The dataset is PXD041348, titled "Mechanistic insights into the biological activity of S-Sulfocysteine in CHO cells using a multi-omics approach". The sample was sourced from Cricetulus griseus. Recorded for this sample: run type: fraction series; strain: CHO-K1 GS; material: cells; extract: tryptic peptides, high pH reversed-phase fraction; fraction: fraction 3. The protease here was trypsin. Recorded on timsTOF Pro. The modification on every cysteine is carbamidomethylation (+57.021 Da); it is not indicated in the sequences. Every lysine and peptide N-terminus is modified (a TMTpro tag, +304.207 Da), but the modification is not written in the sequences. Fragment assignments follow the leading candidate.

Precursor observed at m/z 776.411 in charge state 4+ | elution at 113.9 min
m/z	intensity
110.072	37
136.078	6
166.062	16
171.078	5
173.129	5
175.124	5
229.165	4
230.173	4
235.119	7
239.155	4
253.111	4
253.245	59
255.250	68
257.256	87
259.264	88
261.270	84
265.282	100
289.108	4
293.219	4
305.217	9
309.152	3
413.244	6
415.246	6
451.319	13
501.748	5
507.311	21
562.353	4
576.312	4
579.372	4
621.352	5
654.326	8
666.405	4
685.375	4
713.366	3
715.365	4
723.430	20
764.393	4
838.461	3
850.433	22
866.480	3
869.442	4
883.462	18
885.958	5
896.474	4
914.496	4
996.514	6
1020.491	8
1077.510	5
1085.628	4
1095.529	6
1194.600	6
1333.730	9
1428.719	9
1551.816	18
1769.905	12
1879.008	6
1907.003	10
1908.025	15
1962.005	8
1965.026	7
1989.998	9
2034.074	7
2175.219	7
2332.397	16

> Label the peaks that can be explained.
451.319 y1 +K, 579.372 y2 +Q, 666.405 y3 +S, 723.430 y4 +G, 883.462 y5 +C, 1333.730 y9, 507.311 b2 +TT, 850.433 b5 +PMD, 1095.529 b8 +STG, 1194.600 b9 +V, 1428.719 b11 +PH, 764.393 b12^2 +V, 1769.905 b14 +LE, 562.353 y2-17, 1020.491 b7-18, 1077.510 b8-18, 1989.998 b16-18, 1551.816 precursor^2, 576.312 internal-PHVLE, 110.072 immonium H, 305.217 cleaved tag

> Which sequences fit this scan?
{"TTPMDSTGVPHVLEHTVLCGSQK": 0.99}

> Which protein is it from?
Presequence protease, mitochondrial (H671_3g9259, A0A061IG89), residues 94 to 116; the same sequence is also encoded elsewhere (other genes: 1).